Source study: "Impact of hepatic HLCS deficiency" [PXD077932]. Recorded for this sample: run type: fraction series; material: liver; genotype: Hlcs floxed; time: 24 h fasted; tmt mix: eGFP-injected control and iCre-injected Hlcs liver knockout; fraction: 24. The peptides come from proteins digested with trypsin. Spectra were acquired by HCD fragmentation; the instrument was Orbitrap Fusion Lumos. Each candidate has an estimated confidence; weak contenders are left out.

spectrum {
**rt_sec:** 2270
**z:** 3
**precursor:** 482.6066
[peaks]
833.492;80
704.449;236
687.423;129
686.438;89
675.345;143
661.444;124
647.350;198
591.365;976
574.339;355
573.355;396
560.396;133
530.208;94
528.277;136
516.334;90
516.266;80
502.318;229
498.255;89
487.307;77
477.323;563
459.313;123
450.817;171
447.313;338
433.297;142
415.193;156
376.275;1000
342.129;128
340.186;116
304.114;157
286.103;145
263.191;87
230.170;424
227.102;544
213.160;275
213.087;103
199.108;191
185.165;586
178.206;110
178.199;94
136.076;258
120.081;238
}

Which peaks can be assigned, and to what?
- 185.165: a2
- 199.108: int(PE-28)
- 213.087: int(DP)
- 213.160: b2
- 227.102: int(PE)
- 230.170: whole tag
- 286.103: int(TSD-18)
- 304.114: int(TSD)
- 340.186: int(PEI)
- 342.129: int(DPE)
- 376.275: y1
- 459.313: y2-18
- 477.323: y2
- 498.255: b5-18
- 516.266: b5
- 573.355: y3-18
- 574.339: y3-17
- 591.365: y3
- 686.438: y4-18
- 687.423: y4-17
- 704.449: y4
- 833.492: y5

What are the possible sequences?
- LVTSDPEINTK[+229.1629] (0.99)

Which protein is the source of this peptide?
Nuclear migration protein nudC (Nudc, O35685), residues 258 to 268.